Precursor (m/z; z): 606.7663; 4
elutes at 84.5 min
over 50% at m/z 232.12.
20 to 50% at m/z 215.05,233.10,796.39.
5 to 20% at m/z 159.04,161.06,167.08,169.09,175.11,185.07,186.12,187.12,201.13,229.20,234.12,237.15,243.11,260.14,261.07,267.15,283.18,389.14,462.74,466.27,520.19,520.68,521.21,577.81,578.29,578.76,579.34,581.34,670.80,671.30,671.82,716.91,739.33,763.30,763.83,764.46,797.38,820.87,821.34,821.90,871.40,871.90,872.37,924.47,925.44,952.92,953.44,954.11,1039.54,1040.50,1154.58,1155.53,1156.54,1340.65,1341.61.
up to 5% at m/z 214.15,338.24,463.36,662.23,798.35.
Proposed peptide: C(+57.02)VEMYTDGKWN(+0.98)DKGC(+57.02)LQYR
How sure: strong, 90%
Not ruled out: n/a
Molecular formula: C103H154N28O34S3
Calculated mass: 2423.0344 Da
Bonds covered: 16 of 18
From protein: Pulmonary surfactant-associated protein A (Sftpa1, P35242)
Residues whose order the peaks leave open: C1-V2, G8-K9
Matched peaks: 159.04 (immonium W), 175.11 (y1), 232.12 (a2), 260.14 (b2), 338.24 (y2), 389.14 (b3), 462.74 (y7++), 466.27 (y3), 520.19 (b4), 577.81 (y9++), 579.34 (y4), 581.34 (y14+++), 671.30 (y10++), 739.33 (y5), 763.83 (y12++), 796.39 (y6), 797.38 (y6 isotope), 821.34 (y13++), 871.40 (y14++ or a7), 924.47 (y7), 925.44 (y7 isotope), 952.92 (y15++), 1039.54 (y8), 1154.58 (y9), 1155.53 (y9 isotope), 1340.65 (y10), 1341.61 (y10 isotope)

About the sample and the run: Sample from Mus musculus. For digestion, trypsin was used. Fragment tolerance: 0.5 m/z.